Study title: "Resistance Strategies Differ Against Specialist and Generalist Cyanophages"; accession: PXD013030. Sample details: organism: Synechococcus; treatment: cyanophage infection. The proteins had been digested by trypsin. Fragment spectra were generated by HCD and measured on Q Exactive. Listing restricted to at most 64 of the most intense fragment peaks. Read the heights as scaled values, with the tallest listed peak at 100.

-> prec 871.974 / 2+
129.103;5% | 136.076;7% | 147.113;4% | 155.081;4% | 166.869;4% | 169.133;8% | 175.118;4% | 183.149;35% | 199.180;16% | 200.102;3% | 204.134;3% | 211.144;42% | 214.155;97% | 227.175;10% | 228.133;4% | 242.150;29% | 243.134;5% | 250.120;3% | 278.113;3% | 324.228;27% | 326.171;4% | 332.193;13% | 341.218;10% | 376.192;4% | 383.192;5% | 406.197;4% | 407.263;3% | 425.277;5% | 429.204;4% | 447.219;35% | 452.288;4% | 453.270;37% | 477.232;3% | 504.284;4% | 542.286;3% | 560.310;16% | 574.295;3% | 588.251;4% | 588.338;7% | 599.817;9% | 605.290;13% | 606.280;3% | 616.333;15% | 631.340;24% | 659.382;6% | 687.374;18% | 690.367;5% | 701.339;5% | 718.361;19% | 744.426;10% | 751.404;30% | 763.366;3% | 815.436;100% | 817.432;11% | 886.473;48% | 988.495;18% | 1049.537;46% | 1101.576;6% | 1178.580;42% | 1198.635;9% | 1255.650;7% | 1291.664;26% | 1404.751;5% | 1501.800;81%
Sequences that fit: {"(+57.02)-AIPLLEYAPITQNSR": 0.60, "something unlisted": 0.40}
Peaks accounted for:
129.103;5% <?> | 136.076;7% <Y immonium> | 147.113;4% <?> | 155.081;4% <?> | 166.869;4% <?> | 169.133;8% <?> | 175.118;4% <y1> | 183.149;35% <int IP-CO> | 199.180;16% <int LL-CO> | 200.102;3% <?> | 204.134;3% <?> | 211.144;42% <int IP> | 214.155;97% <a2> | 227.175;10% <int LL> | 228.133;4% <?> | 242.150;29% <b2> | 243.134;5% <int LE> | 250.120;3% <?> | 278.113;3% <?> | 324.228;27% <int IPL> | 326.171;4% <?> | 332.193;13% <?> | 341.218;10% <?> | 376.192;4% <y3> | 383.192;5% <?> | 406.197;4% <int LEY> | 407.263;3% <?> | 425.277;5% <?> | 429.204;4% <?> | 447.219;35% <?> | 452.288;4% <b4> | 453.270;37% <int PLLE> | 477.232;3% <int LEYA> | 504.284;4% <?> | 542.286;3% <?> | 560.310;16% <?> | 574.295;3% <?> | 588.251;4% <?> | 588.338;7% <?> | 599.817;9% <?> | 605.290;13% <?> | 606.280;3% <?> | 616.333;15% <int PLLEY> | 631.340;24% <?> | 659.382;6% <?> | 687.374;18% <int PLLEYA> | 690.367;5% <?> | 701.339;5% <?> | 718.361;19% <?> | 744.426;10% <?> | 751.404;30% <y13++> | 763.366;3% <?> | 815.436;100% <y7> | 817.432;11% <?> | 886.473;48% <y8> | 988.495;18% <?> | 1049.537;46% <y9> | 1101.576;6% <?> | 1178.580;42% <y10> | 1198.635;9% <?> | 1255.650;7% <?> | 1291.664;26% <y11> | 1404.751;5% <y12> | 1501.800;81% <y13>